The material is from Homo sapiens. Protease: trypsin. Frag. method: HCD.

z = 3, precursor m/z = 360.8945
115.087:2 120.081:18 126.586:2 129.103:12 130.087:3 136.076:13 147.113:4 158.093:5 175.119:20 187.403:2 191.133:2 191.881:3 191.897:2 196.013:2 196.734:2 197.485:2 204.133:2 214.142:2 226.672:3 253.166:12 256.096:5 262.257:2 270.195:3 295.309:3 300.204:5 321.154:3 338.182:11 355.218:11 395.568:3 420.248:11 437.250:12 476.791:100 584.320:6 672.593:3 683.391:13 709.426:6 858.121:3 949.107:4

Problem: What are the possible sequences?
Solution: KLRVFVYR, near certain, 99%

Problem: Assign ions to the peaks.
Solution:
- 120.081: imm. F
- 136.076: imm. Y
- 158.093: y1-NH3
- 175.119: y1
- 191.133: b3-NH3^2
- 270.195: LR internal
- 321.154: y2-NH3
- 338.182: y2
- 355.218: precursor-NH3^3
- 420.248: y6^2
- 437.250: y3
- 476.791: y7^2
- 584.320: y4
- 683.391: y5

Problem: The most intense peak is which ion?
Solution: Ion y7^2 is the peak at m/z 476.791: the last 7 residues (LRVFVYR), charge 2+.